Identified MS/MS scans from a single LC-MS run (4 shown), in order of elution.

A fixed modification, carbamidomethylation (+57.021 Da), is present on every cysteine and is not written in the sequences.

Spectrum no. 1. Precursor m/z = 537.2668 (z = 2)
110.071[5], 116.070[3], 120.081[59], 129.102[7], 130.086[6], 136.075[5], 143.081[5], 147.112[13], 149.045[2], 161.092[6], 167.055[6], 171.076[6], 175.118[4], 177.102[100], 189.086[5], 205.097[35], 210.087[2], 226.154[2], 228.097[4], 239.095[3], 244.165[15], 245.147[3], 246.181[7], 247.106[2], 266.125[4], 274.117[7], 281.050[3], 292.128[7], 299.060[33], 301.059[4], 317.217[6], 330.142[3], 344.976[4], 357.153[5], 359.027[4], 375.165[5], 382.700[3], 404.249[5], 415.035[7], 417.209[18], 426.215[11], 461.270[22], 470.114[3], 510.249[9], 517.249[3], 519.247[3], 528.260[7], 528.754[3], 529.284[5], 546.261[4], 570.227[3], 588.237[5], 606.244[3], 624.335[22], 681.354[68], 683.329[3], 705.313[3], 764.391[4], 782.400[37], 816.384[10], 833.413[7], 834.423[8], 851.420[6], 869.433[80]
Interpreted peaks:
147.112 → y1
246.181 → y2
317.217 → y3
404.249 → y4
461.270 → y5
624.335 → y6
681.354 → y7
782.400 → y8
869.433 → y9
205.097 → b2
292.128 → b3
129.102 → y1-H2O
130.086 → y1-NH3
764.391 → y8-H2O
382.700 → y8-H2O^2+
851.420 → y9-H2O
426.215 → y9-H2O^2+
274.117 → b3-H2O
375.165 → b4-H2O
177.102 → a2
528.260 → precursor-H2O^2+
528.754 → precursor-NH3^2+
161.092 → int(ST-CO)
171.076 → int(ST-H2O)
189.086 → int(ST)
120.081 → imm. F
136.075 → imm. Y
Candidate sequences:
#1 GFSTGYGSAVK, very strong, 99%
Mass error: +0.1 ppm
Observed mass: 1072.519 Da
Residues the ladder does not order: G1-F2

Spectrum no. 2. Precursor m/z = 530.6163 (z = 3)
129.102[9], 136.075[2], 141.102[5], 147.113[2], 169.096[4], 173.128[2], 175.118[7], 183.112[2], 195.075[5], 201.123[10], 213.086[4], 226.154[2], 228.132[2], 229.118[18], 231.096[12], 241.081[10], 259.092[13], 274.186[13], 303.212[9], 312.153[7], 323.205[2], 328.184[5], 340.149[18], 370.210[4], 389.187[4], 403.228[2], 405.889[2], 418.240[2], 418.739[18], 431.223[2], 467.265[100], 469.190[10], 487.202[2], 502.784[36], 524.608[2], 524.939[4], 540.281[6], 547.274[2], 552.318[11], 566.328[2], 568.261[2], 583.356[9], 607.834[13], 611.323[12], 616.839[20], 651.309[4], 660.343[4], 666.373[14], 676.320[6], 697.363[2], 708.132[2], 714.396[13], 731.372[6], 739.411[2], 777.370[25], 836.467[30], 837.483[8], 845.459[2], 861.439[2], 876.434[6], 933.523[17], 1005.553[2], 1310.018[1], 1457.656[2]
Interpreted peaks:
175.118 → y1
274.186 → y2
403.228 → y3
540.281 → y4
611.323 → y5
739.411 → y6
370.210 → y6^2+
836.467 → y7
418.739 → y7^2+
933.523 → y8
467.265 → y8^2+
502.784 → y9^2+
552.318 → y10^2+
616.839 → y11^2+
666.373 → y12^2+
259.092 → b2
487.202 → b4
607.834 → y11-H2O^2+
241.081 → b2-H2O
340.149 → b3-H2O
469.190 → b4-H2O
568.261 → b5-H2O
231.096 → a2
524.608 → precursor-H2O^3+
524.939 → precursor-NH3^3+
141.102 → int(AP-CO)
169.096 → int(AP)
201.123 → int(EV-CO)
226.154 → int(PK)
229.118 → int(EV)
323.205 → int(PPK)
328.184 → int(VEV)
660.343 → int(PPKAHE)
Candidate sequences:
#1 EEVEVAPPKAHEVR, strong, 90%
Mass error: +3.9 ppm
Observed mass: 1588.827 Da
Residues the ladder does not order: none

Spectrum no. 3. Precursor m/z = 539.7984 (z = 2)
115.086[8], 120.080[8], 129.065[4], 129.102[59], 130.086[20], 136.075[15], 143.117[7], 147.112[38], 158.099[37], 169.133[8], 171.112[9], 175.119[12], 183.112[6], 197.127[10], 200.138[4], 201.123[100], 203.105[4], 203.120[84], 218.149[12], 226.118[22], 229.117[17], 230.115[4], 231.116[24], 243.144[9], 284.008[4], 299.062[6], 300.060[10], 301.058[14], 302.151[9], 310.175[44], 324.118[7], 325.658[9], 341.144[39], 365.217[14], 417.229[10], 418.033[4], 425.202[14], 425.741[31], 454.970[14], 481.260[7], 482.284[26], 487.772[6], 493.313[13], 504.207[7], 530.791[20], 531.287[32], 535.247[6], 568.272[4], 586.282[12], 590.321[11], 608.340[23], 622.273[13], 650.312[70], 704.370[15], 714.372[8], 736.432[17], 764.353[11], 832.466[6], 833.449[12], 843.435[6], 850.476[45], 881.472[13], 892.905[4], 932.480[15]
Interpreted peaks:
147.112 → y1
218.149 → y2
365.217 → y3
493.313 → y4
608.340 → y5
736.432 → y6
850.476 → y7
425.741 → y7^2+
482.284 → y8^2+
229.117 → b2
586.282 → b5
714.372 → b6
932.480 → b8
129.102 → y1-H2O
130.086 → y1-NH3
200.138 → y2-H2O
832.466 → y7-H2O
833.449 → y7-NH3
417.229 → y7-NH3^2+
568.272 → b5-H2O
843.435 → b7-H2O
201.123 → a2
530.791 → precursor-H2O^2+
531.287 → precursor-NH3^2+
243.144 → int(NK)
120.080 → imm. F
Candidate sequences:
#1 DINKDKFAK, very strong, 99%
Mass error: +0.4 ppm
Observed mass: 1077.582 Da
Residues the ladder does not order: none

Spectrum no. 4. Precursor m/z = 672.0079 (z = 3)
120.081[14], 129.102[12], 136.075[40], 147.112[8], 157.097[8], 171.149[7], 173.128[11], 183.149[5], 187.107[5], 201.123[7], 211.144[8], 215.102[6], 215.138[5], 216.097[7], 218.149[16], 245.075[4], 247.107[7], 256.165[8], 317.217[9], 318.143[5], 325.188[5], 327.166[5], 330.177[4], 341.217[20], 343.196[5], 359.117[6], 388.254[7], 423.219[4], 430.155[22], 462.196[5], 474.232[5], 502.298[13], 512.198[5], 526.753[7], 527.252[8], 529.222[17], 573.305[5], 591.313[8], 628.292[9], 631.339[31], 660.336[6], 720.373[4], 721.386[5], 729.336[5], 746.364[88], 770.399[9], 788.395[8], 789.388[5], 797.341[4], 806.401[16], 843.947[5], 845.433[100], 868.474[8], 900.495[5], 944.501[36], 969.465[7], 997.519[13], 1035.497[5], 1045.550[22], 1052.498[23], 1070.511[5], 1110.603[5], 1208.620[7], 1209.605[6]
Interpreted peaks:
147.112 → y1
218.149 → y2
317.217 → y3
388.254 → y4
502.298 → y5
631.339 → y6
746.364 → y7
845.433 → y8
423.219 → y8^2+
944.501 → y9
1045.550 → y10
1208.620 → y11
157.097 → b2
256.165 → b3
343.196 → b4
591.313 → b6
806.401 → b8
969.465 → b9
1070.511 → b10
201.123 → y2-NH3
729.336 → y7-NH3
325.188 → b4-H2O
573.305 → b6-H2O
660.336 → b7-H2O
788.395 → b8-H2O
1052.498 → b10-H2O
129.102 → a2
187.107 → int(VS)
215.102 → int(VD)
216.097 → int(SQ)
245.075 → int(DE)
359.117 → int(DEN)
430.155 → int(DENA)
120.081 → imm. F
136.075 → imm. Y
Candidate sequences:
#1 VGVSTFSQYTVVDENAVAK, very strong, 99%
Mass error: -1.8 ppm
Observed mass: 2013.002 Da
Residues the ladder does not order: V1-G2, T5-F6, S7-Q8
Likely co-fragmented peptide: FSIEEVEVAPPK/2 at m/z 672.85, with y3 341.217, y8 868.474, y9 997.519, y10 1110.603

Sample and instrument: The sample derives from Homo sapiens. Fragmentation by HCD.